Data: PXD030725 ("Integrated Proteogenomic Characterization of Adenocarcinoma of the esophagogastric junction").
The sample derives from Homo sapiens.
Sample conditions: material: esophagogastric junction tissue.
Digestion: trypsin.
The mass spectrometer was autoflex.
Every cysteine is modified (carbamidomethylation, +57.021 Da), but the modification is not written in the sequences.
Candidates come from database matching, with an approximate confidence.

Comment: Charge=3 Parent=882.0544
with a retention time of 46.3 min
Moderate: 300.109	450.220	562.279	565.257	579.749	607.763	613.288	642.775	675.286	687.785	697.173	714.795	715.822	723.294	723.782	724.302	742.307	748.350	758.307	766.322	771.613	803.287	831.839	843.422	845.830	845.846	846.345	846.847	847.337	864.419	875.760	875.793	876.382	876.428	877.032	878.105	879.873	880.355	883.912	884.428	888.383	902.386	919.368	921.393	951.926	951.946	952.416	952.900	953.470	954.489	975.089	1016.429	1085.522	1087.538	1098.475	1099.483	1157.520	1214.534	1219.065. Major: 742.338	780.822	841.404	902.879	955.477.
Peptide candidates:
1. YHFLHSADGEGCANMLVEYSTSR [0.90]
Modified residues: only the fixed ones
Elemental formula: C113H166N32O38S2
Calculated mass: 2643.1482 Da
Precursor mass error: -2.6 ppm
Matched intensity: 39%
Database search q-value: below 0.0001
Source protein: Golgi to ER traffic protein 4 homolog (GET4, Q7L5D6)
Protein positions: 164-186
Protein's organism: Homo sapiens
Precursor neutral mass: 2643.141 Da
Peaks accounted for:
y7	841.404
y6	742.338
y8	954.489
precursor-NH3^3+	876.382
y9	1085.522
y5	613.288
b16^2+	902.386
b13^2+	723.294
y12^2+	715.822
b15^2+ M+1	846.345
b17^2+	951.926
b12^2+	687.785
b11	1214.534
b18^2+	1016.429
y17-H2O^2+	921.393
b10	1157.520
b15^2+	845.846
b11^2+	607.763